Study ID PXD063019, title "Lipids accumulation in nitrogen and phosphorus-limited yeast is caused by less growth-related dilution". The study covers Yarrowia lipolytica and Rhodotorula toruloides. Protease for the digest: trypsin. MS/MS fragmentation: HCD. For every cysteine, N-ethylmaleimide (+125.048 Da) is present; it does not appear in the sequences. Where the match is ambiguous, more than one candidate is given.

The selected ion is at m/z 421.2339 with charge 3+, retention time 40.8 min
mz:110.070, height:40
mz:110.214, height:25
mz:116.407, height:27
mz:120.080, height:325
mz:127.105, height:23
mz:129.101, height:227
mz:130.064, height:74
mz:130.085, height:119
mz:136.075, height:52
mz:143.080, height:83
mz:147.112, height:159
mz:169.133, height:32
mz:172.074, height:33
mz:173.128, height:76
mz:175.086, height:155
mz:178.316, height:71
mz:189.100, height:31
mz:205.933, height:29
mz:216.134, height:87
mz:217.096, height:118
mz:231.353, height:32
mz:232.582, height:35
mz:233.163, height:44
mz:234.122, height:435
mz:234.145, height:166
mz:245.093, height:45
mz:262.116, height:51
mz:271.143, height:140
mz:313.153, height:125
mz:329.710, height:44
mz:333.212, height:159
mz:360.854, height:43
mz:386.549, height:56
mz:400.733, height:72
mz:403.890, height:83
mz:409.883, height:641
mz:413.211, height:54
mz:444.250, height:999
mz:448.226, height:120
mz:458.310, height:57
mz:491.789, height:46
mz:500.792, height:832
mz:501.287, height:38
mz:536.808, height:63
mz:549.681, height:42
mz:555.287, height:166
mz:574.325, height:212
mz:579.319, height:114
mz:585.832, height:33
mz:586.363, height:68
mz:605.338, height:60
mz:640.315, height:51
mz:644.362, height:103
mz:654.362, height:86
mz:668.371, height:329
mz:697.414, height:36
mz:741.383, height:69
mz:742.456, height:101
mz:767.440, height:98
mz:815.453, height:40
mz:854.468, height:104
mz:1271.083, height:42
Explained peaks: y1 147.112; y2 234.145; y3 333.212; y6 644.362; y7^2+ 400.733; y8^2+ 444.250; y9^2+ 500.792; y10^2+ 574.325; b2 262.116; y1-H2O 129.101; y1-NH3 130.085; y2-H2O 216.134; y9-H2O^2+ 491.789; b2-NH3 245.093; a2 234.122; immonium F 120.080
Proposed sequence: NFLSRPVDVSK
ID confidence: firm
Other candidates: none
PTMs: none; Theoretical neutral mass: 1260.6826 Da; Error: -2.2 ppm; Share of listed intensity explained: 51%; Bonds covered: 8 of 10; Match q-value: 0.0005